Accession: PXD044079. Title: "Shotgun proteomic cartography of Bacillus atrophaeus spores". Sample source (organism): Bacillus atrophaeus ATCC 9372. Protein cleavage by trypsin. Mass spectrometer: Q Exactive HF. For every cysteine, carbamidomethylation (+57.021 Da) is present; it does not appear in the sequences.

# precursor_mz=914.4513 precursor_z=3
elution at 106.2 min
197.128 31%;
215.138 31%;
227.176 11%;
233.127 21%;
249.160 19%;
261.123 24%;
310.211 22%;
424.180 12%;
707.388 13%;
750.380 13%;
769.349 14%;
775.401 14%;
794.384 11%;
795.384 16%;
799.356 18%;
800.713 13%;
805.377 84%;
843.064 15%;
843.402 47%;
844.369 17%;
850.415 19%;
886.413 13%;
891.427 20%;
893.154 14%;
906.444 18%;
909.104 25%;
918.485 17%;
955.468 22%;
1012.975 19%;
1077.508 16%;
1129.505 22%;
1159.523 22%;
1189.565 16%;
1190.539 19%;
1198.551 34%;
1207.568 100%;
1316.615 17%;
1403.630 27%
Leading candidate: ITIPYEDKQLSVGQAENLLSSQNR + a calcium ion in place of two protons (+37.947 Da) (site open)
How sure: low
Fragment assignments:
* 891.427 = y(16)^2+
* 955.468 = y(17)^2+
* 1012.975 = y(18)^2+
* 1077.508 = y(19)^2+
* 1207.568 = y(21)^2+
* 805.377 = y(21)^3+
* 215.138 = b(2)
* 1198.551 = y(21)-H2O^2+
* 197.128 = b(2)-H2O
* 310.211 = b(3)-H2O